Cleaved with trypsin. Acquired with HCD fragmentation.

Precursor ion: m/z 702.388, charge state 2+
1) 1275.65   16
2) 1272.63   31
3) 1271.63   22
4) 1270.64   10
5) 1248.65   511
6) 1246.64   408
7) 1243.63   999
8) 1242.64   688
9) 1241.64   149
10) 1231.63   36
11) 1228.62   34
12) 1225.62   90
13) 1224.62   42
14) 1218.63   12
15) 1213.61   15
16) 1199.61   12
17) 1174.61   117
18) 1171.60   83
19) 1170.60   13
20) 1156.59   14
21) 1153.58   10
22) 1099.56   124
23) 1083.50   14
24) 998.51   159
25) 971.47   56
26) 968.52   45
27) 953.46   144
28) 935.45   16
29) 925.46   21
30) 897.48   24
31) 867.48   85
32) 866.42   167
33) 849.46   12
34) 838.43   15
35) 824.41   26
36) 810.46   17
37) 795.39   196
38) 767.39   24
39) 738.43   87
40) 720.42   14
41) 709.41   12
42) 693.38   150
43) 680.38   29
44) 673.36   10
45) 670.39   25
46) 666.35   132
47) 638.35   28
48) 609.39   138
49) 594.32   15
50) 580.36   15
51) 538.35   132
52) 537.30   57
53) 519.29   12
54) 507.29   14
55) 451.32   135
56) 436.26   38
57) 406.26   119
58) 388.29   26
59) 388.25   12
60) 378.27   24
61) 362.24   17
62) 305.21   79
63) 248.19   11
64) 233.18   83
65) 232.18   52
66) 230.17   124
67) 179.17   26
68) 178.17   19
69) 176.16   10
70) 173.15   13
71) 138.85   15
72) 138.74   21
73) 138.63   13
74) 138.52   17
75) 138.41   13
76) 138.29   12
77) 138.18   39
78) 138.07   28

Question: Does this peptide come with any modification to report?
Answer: Yes. Mods: a TMTpro tag on the N-terminus and a TMTpro tag on K7.

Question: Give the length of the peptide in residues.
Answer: 7 residues.

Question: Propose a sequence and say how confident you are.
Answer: (tmtpro)-TMEEASK(tmtpro) (prob. 0.99)

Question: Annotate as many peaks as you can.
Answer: 305.21 [cleaved tag], 378.27 [a1], 406.26 [b1], 451.32 [y1], 519.29 [b2-H2O], 537.30 [b2], 538.35 [y2], 609.39 [y3], 638.35 [a3], 666.35 [b3], 693.38 [p-H2O^2], 720.42 [y4-H2O], 738.43 [y4], 767.39 [a4], 795.39 [b4], 838.43 [a5], 849.46 [y5-H2O], 866.42 [b5], 867.48 [y5], 925.46 [a6], 935.45 [b6-H2O], 953.46 [b6], 998.51 [y6]

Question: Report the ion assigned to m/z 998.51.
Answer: The annotation at m/z 998.51 is y6, which stands for the last 6 residues (MEEASK), charge 1+.

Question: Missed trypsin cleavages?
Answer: No, none.